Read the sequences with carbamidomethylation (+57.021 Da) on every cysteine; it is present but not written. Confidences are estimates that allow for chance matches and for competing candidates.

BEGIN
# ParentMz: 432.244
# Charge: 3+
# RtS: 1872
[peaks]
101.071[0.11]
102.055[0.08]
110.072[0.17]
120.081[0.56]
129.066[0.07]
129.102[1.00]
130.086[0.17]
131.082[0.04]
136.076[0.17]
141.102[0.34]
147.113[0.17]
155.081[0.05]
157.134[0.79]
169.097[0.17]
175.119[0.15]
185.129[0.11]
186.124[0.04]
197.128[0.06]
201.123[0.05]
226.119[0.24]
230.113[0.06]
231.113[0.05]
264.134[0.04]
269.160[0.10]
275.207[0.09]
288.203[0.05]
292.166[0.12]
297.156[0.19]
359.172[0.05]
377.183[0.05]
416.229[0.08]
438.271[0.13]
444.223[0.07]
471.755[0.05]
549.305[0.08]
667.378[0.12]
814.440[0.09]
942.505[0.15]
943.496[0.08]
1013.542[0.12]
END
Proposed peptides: {"AIPAGAFTQYKK": 0.99}
Mods: none; Formula: C61H95N15O16; Theoretical neutral mass: 1293.7081 Da; Bond coverage: 8 of 11; Species: Homo sapiens; Residues the ladder does not order: A1-I2, G5-A6, T8-Q9
Fragment assignments: immonium Q = 101.071; immonium F = 120.081; int AG = 129.066; y1-H2O = 129.102; y1-NH3 = 130.086; immonium Y = 136.076; int PA-CO = 141.102; y1 = 147.113; a2 = 157.134; int PA = 169.097; b2 = 185.129; int PAG = 226.119; int TQ = 230.113; y2 = 275.207; int YK = 292.166; int PAGA = 297.156; int FTQ-H2O = 359.172; int FTQ = 377.183; y3 = 438.271; int PAGAF = 444.223; y8 2+ = 471.755; y4-NH3 = 549.305; y5 = 667.378; y6 = 814.440; y8 = 942.505; y9 = 1013.542

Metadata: Biological source: Homo sapiens. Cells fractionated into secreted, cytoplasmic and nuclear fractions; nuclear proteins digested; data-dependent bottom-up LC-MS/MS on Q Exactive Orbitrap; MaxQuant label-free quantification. The sample: material: primary fibroblasts; treatment: untreated control; extract: nuclear protein fraction; method: LC-MS/MS Q Exactive, data-dependent, label-free. Enzymatic digestion was performed using trypsin. Fragmentation by HCD.